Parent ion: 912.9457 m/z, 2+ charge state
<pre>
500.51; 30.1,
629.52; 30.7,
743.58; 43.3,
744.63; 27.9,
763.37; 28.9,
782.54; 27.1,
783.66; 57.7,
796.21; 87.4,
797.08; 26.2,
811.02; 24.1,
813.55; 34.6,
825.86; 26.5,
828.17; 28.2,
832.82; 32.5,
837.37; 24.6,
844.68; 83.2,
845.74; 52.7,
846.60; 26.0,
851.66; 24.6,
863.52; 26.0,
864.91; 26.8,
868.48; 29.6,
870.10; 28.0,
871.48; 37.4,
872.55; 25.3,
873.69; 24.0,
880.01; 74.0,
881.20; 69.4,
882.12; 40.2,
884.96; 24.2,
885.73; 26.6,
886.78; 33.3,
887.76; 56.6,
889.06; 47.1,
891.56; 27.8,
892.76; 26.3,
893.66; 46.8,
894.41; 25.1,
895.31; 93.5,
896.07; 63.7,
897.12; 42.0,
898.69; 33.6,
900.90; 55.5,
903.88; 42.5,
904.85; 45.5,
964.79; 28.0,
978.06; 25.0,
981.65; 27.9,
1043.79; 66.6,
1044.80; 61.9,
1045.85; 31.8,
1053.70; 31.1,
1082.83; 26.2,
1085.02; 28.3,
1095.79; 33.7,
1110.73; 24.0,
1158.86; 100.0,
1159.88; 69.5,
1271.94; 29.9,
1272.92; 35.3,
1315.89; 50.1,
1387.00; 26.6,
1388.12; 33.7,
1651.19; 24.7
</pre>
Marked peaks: 500.51 (y4), 629.52 (y5 +E), 743.58 (y6 +N), 844.68 (y7 +T), 1043.79 (y9 +QA), 1158.86 (y10 +D), 1271.94 (y11 +L), 1387.00 (y12 +D), 796.21 (y14^2 +GM[Oxidation]), 782.54 (b7), 981.65 (b9 +QA), 1082.83 (b10 +T), 903.88 (precursor-H2O^2), 845.74 (y7+i), 1159.88 (y10+i)
Likeliest peptide: SFGM[Oxidation]DLDQATNELVIR
ID confidence: almost certain
Other contenders: n/a
Molecular formula: C77H125N21O28S; Theoretical neutral mass: 1823.8724 Da; Error: +2.5 ppm; Intensity explained: 29%; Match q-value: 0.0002; Residues whose order the peaks leave open: S1-F2, G3-M4, Q8-A9, L13-R16

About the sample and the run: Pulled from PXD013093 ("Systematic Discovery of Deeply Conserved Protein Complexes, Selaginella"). This one is from Selaginella moellendorffii. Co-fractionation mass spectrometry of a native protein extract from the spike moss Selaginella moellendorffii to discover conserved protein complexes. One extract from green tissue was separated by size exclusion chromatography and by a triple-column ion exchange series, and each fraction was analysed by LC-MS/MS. The sample: run type: fraction series; material: green tissue; extract: native protein extract, size exclusion chromatography; fraction: SEC fraction 06. The proteins were cleaved with trypsin. Data acquired on Orbitrap Fusion Lumos. Fragment tolerance: 0.5 m/z.